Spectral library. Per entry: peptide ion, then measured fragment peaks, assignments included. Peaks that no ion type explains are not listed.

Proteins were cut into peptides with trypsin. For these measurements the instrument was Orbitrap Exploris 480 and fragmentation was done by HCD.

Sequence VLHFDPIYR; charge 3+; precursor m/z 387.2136
120.081 100 immonium F
136.076 19 immonium Y
158.092 7 y1-NH3
175.119 47 y1
185.165 7 a2
223.155 4 int LH-CO
251.150 21 int LH
257.141 5 int HF-CO
274.664 7 y4++
285.135 6 int HF
306.661 11 b5++
321.156 11 y2-NH3
338.182 83 y2
350.220 12 b3
398.220 7 int LHF
400.161 18 int HFD
451.268 18 y3
474.234 7 y7++
513.245 14 int LHFD
531.290 4 y4-NH3
548.318 40 y4
594.302 9 b5-H2O
612.313 24 b5
709.371 5 b6
810.416 11 y6
Conf.: high

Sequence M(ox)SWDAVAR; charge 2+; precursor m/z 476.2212
158.094 7 y1-NH3
159.092 27 immonium W
171.076 8 b2-CH4SO
175.120 36 y1
207.081 36 a2
229.130 8 y2-NH3
235.074 22 b2
246.157 18 y2
345.223 17 y3
350.673 13 y6-NH3++
416.261 68 y4
421.154 6 b3
467.711 7 precursor-NH3++
531.289 100 y5
717.367 73 y6
804.398 39 y7
Conf.: high

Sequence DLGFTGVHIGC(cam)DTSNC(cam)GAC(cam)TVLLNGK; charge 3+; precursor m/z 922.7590
120.081 34 immonium F
129.102 17 y1-H2O
130.086 6 y1-NH3
133.043 17 immonium C(cam)
147.113 14 y1
201.123 100 a2
204.134 25 y2
217.081 7 int DT
229.118 30 b2
286.140 34 b3
289.097 7 int C(cam)GA
301.151 11 y3-NH3
318.177 46 y3
405.214 7 int FTGV
544.349 36 y5
643.414 15 y6
744.462 20 y7
827.406 9 b8
904.492 32 y8
975.535 11 y9
1032.550 31 y10
1167.535 8 y22++
1192.577 12 y11
1272.564 8 b12
1306.620 8 y12
1574.693 7 b15
Conf.: high